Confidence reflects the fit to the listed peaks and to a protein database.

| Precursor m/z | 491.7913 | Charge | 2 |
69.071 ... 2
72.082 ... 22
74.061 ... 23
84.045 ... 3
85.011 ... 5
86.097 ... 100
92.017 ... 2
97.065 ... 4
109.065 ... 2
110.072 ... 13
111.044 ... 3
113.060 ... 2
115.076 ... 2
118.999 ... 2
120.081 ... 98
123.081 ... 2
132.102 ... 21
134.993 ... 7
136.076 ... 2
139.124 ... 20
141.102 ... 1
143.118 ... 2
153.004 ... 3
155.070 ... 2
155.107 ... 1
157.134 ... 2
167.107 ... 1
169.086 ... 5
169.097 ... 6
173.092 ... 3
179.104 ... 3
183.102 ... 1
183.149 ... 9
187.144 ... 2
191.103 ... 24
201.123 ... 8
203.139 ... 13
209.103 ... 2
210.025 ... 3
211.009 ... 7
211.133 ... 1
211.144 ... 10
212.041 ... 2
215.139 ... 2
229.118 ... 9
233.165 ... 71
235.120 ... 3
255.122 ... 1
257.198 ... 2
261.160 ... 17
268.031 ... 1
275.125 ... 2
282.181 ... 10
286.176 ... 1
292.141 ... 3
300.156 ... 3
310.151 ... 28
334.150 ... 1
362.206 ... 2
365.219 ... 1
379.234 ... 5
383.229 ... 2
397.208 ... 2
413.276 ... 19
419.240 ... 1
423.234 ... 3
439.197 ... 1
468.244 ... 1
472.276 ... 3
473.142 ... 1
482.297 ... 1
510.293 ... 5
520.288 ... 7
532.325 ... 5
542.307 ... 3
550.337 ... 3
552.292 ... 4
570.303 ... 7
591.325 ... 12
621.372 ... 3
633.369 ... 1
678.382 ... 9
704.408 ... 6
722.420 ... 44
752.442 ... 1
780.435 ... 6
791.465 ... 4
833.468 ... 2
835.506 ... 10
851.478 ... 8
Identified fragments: y1 +L = 132.102; y2 +A = 203.139; y4 +PI = 413.276; y5 +H = 550.337; y6 +A = 621.372; y7 +T = 722.420; y8 +L = 835.506; b2 +FL = 261.160; b3 +T = 362.206; b5 +AH = 570.303; b7 +PI = 780.435; b8 +A = 851.478; y7-H2O = 704.408; b5-H2O = 552.292; b8-H2O = 833.468; a2 = 233.165; a5 = 542.307; a7 = 752.442; internal TA = 173.092; internal PI-CO = 183.149; internal LT-CO = 187.144; internal AH = 209.103; internal PI = 211.144; internal LT = 215.139; internal HP = 235.120; internal PIA = 282.181; internal LTA = 286.176; internal TAH-H2O = 292.141; internal TAH = 310.151; internal AHPI = 419.240; internal LTAH = 423.234; immonium T = 74.061; immonium L/I = 86.097; immonium H = 110.072; immonium F = 120.081
Interpretation: FLTAHPIAL
ID confidence: confident
Modifications: none | Molecular formula: C48H75N11O11 | Mass error: +3.3 ppm | Intensity explained: 71% | Bond coverage: 7 of 8

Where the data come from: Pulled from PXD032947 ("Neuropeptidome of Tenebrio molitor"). Species: Tenebrio molitor. CNS tissue extracts, partly reduced, carbamidomethylated and digested with Lys-C and trypsin; desalted on SDB-RPS StageTips; nanoLC on in-house 50 cm C18 column (formic acid/acetonitrile gradient) coupled to Q Exactive Plus. The peptides were not produced by a protease digestion step.